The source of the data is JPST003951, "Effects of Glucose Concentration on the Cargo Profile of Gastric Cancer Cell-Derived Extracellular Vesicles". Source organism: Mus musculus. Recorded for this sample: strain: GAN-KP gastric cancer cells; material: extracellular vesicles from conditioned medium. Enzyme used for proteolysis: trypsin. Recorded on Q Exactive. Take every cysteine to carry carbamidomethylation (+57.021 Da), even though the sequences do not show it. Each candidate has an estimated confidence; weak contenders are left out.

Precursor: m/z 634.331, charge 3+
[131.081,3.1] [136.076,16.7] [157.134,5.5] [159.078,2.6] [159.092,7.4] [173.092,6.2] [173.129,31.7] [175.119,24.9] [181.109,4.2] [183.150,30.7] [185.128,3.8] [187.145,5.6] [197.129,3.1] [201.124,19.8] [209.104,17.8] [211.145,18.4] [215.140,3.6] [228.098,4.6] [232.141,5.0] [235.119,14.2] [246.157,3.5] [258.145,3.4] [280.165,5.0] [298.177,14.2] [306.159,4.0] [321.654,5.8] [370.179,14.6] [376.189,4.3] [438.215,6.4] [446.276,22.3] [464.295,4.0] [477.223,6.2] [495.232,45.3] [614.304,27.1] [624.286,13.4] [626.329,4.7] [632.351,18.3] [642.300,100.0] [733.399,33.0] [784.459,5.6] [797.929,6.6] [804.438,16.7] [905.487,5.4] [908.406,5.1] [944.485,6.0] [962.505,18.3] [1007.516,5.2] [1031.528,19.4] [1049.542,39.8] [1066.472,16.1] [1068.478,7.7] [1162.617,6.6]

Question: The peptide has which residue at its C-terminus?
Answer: Arginine, i.e. R.

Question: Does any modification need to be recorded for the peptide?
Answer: No modifications to list.

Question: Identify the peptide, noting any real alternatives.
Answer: HASAAGFPLSGTATWTLGR [99%]

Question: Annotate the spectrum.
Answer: 131.081: internal-AS-CO; 159.078: internal-AS; 159.092: immonium W; 173.092: internal-TA; 173.129: internal-LS-CO; 175.119: y1; 181.109: a2; 183.150: internal-PL-CO; 187.145: internal-TL-CO; 197.129: internal-TL-H2O; 201.124: internal-LS; 209.104: b2; 211.145: internal-PL; 215.140: internal-TL; 232.141: y2; 258.145: internal-LSG; 280.165: internal-PLS-H2O; 298.177: internal-PLS; 321.654: b7(2+); 370.179: b8(2+); 438.215: b5; 446.276: y4; 477.223: b6-H2O; 495.232: b6; 614.304: a7; 624.286: b7-H2O; 632.351: y5; 642.300: b7; 733.399: y6; 804.438: y7; 905.487: y8; 944.485: y9-H2O; 962.505: y9; 1031.528: y10-H2O; 1049.542: y10; 1162.617: y11

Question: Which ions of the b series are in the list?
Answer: b2, b5, b6, b7 and b8.

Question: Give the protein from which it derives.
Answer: Rho GTPase activating protein 45 (Arhgap45, D3Z7R7), residues 81 to 99.